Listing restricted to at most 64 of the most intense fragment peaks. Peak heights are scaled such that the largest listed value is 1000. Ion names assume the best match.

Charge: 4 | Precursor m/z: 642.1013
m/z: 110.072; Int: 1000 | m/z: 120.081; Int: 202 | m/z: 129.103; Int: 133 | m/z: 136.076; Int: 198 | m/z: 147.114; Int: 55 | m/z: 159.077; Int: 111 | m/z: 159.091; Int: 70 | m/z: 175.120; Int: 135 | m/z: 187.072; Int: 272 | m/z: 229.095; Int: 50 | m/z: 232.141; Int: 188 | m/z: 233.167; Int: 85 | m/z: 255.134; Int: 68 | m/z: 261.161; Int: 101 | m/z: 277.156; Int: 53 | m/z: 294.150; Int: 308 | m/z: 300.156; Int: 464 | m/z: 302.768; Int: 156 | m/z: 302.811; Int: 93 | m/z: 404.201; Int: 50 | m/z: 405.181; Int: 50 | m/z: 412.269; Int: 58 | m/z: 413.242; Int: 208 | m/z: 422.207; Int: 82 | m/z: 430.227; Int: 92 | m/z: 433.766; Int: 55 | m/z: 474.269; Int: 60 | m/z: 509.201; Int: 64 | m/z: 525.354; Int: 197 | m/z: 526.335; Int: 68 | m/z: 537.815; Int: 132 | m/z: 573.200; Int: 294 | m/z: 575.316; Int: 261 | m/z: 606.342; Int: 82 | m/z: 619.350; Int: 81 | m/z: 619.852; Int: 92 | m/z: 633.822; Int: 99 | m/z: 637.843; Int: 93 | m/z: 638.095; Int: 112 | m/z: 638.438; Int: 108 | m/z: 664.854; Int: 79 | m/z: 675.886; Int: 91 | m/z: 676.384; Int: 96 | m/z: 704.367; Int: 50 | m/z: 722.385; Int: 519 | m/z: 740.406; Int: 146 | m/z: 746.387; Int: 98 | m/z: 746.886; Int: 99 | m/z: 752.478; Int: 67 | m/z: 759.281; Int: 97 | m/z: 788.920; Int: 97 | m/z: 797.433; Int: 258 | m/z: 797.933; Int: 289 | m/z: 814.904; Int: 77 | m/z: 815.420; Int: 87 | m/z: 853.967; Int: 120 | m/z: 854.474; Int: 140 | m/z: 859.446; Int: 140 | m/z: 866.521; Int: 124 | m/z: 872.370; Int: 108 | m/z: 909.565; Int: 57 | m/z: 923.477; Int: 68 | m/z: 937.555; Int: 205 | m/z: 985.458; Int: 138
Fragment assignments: 110.072 (imm. H), 120.081 (imm. F), 136.076 (imm. Y), 159.077 (internal EG-CO), 175.120 (y1), 187.072 (internal EG), 229.095 (internal NN), 232.141 (y2), 277.156 (internal YL), 300.156 (internal IEG), 412.269 (b4), 430.227 (y7++), 433.766 (b8++), 474.269 (y4), 525.354 (b5), 537.815 (b10++), 575.316 (y5), 619.350 (b11++), 619.852 (b11++ 13C), 637.843 (precursor-NH3++++), 638.095 (precursor-NH3++++ 13C), 638.438 (b6), 664.854 (y11++), 675.886 (b12++), 676.384 (b12++ 13C), 722.385 (y6), 740.406 (b13++), 746.387 (y12++), 746.886 (y12++ 13C), 752.478 (b7), 788.920 (b14-NH3++), 797.433 (b14++), 797.933 (b14++ 13C), 853.967 (b15++), 854.474 (b15++ 13C), 859.446 (y7), 866.521 (b8), 909.565 (a9), 937.555 (b9)
Possible sequences:
* RLAAILNNAHYLENLHFTIEGR (99%)
Chemical formula: C115H181N35O32 | Calculated monoisotopic mass: 2564.3612 Da | Explained intensity: 71% | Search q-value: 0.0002 | Neutral mass: 2564.376 Da | Order not shown by the fragments: R1-A4, I19-E20

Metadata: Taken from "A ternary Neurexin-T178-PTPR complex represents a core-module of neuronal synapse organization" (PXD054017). Organisms in this study: Mus musculus and Rattus norvegicus. Digestion enzyme: trypsin. The technique used to fragment the peptides was HCD.